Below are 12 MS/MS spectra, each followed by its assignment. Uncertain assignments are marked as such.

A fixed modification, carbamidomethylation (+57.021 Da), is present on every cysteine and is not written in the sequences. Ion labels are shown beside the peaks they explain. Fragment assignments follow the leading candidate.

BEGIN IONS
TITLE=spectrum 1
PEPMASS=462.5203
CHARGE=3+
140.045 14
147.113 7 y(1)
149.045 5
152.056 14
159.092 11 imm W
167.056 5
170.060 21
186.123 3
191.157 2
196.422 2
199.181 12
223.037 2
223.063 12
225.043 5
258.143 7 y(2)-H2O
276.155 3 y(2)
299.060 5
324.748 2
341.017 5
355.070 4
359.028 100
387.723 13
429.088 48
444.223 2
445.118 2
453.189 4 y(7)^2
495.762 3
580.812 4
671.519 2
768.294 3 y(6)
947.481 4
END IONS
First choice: WYMHFDDDEK
Confidence: highly likely
Close rivals: n/a

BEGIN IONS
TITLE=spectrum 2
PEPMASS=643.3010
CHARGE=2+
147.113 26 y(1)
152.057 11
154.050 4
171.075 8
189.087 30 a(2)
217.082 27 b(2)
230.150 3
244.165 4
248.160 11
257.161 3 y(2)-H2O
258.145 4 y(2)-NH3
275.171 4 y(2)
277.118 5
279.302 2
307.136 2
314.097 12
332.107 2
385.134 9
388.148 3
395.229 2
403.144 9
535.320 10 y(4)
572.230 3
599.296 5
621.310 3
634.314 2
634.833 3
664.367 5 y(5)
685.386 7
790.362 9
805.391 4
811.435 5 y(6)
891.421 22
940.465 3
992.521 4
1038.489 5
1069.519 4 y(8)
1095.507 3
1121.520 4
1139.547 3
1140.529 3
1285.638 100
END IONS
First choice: SEEEFELFQK
Confidence: almost certain
Close rivals: n/a

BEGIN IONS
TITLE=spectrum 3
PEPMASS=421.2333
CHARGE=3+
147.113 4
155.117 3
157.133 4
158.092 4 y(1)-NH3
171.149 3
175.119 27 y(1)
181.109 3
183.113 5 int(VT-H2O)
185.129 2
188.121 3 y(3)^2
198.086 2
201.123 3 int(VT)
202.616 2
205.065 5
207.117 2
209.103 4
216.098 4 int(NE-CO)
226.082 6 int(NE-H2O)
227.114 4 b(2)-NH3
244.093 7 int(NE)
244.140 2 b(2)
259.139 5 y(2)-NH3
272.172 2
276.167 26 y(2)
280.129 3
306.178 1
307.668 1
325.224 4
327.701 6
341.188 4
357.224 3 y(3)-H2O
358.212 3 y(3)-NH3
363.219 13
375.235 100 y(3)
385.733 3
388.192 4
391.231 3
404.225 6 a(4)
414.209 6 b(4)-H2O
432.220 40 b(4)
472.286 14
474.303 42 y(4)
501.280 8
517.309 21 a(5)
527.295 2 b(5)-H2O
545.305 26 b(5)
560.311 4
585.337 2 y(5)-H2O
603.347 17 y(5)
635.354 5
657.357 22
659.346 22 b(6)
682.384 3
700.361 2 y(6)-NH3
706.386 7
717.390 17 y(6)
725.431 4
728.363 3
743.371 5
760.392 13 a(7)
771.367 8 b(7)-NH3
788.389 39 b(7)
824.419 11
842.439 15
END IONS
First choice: SRSTINEVVTR
Confidence: almost certain
Close rivals: n/a

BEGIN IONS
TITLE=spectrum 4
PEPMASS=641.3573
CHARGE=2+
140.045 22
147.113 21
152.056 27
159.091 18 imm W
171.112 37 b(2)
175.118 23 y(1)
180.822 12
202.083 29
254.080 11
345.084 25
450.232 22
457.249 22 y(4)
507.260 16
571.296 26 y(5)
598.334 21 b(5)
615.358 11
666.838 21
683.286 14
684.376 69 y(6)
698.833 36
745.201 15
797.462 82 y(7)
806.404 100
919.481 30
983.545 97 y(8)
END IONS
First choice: VAQWILNAPNR
Confidence: almost certain
Close rivals: n/a

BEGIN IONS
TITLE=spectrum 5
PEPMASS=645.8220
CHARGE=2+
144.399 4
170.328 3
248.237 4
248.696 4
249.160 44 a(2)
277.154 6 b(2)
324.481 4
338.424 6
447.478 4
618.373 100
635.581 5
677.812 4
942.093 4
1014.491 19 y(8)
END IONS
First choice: LYGFYEELTR
Confidence: about even
Close rivals: n/a

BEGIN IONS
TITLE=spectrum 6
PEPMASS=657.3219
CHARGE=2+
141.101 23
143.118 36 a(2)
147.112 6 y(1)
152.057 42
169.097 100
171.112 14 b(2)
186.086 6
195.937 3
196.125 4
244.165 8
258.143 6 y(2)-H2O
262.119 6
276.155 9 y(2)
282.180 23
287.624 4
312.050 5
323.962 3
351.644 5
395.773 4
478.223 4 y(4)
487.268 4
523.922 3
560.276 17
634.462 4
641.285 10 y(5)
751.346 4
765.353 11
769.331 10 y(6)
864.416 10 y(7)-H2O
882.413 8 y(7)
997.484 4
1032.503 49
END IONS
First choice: AVFNIQYSDEK
Confidence: almost certain
Close rivals: n/a

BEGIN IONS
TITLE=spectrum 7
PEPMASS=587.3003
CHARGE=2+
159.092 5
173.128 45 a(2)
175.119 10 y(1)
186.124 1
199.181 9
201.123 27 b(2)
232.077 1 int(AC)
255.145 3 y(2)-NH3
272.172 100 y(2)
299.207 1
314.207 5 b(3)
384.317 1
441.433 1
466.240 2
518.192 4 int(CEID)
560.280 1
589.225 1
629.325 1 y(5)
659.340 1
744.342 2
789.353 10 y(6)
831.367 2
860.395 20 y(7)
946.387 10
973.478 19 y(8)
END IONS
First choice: TVIACEIDPR
Confidence: almost certain
Close rivals: n/a

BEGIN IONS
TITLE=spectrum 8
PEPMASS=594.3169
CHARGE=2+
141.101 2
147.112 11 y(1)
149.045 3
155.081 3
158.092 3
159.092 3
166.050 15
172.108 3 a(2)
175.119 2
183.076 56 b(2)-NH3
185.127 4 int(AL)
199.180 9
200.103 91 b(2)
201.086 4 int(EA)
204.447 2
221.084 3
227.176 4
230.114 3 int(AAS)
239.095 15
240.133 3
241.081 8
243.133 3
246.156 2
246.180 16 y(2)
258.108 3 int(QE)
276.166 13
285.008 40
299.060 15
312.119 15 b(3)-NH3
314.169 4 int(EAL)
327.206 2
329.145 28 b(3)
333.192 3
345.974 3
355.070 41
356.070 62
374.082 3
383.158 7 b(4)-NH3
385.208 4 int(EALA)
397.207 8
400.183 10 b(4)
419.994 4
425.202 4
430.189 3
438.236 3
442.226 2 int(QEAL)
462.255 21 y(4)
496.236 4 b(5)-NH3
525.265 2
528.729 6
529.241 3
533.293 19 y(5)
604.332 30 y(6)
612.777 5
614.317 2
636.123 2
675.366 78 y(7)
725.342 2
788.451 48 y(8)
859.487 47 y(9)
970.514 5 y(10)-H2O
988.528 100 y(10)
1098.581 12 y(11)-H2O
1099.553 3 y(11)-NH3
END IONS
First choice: AQEALAAASEVK
Confidence: almost certain
Close rivals: n/a

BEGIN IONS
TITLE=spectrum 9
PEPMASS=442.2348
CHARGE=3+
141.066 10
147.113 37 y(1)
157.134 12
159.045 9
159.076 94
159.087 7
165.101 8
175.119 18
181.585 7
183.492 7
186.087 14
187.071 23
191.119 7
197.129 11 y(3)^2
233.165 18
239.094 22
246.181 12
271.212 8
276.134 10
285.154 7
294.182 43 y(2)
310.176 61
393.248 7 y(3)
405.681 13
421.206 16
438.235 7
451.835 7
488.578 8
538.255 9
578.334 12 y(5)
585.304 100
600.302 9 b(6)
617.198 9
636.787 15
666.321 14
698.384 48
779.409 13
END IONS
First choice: KIDEGGFGQVFK
Confidence: highly likely
Close rivals: n/a

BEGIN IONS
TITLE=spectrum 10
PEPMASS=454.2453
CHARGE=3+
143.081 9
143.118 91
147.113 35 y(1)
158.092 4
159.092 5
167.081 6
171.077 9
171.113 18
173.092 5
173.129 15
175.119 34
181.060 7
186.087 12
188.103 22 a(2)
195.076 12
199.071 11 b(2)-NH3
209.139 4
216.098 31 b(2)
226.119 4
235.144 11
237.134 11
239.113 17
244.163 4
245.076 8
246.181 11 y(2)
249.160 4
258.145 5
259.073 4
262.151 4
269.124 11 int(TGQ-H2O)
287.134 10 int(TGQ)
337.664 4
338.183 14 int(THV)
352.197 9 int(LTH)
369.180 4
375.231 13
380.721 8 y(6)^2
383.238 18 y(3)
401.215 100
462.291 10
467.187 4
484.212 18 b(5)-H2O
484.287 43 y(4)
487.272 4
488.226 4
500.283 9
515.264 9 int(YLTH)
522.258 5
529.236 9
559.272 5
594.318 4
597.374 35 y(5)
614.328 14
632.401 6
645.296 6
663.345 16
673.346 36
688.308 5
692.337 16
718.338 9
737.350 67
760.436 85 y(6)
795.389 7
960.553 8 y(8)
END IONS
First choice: NTGQTVYLTHVK
Confidence: almost certain
Close rivals: n/a

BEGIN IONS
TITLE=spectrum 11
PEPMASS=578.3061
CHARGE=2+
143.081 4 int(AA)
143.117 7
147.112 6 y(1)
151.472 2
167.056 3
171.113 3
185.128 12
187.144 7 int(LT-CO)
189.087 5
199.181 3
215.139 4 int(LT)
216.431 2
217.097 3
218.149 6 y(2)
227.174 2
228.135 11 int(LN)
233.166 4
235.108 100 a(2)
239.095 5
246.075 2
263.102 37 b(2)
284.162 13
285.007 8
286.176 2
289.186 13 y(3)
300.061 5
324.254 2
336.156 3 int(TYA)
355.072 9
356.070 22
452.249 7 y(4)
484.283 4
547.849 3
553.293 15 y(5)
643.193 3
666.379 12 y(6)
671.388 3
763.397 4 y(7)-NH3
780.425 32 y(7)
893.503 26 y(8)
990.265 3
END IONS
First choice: DFLNLTYAAK
Confidence: almost certain
Close rivals: n/a

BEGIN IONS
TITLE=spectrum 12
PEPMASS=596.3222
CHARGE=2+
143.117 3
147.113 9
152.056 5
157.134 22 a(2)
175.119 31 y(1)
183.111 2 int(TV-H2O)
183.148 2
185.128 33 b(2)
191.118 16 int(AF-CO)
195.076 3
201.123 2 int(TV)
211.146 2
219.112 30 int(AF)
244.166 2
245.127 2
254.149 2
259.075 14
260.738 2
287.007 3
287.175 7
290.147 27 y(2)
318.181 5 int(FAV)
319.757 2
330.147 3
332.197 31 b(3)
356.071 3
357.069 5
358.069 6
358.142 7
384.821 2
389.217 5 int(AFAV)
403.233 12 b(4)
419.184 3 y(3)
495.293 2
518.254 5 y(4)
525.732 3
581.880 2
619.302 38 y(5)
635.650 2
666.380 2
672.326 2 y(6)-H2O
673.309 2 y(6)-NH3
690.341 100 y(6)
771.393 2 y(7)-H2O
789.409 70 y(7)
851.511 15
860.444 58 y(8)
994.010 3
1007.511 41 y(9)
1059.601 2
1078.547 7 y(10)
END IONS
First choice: LAFAVATVEDR
Confidence: almost certain
Close rivals: n/a

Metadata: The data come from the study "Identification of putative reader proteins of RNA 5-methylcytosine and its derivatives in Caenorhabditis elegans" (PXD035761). In terms of species, the sample is from Caenorhabditis elegans. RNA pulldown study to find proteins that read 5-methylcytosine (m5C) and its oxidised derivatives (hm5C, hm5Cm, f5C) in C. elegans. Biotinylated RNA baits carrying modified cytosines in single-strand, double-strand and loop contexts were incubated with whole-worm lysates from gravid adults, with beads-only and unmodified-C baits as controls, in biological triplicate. The protease here was trypsin. Instrument | Q Exactive. Fragment m/z values are singly charged equivalents where a charge could be assigned, and as recorded otherwise.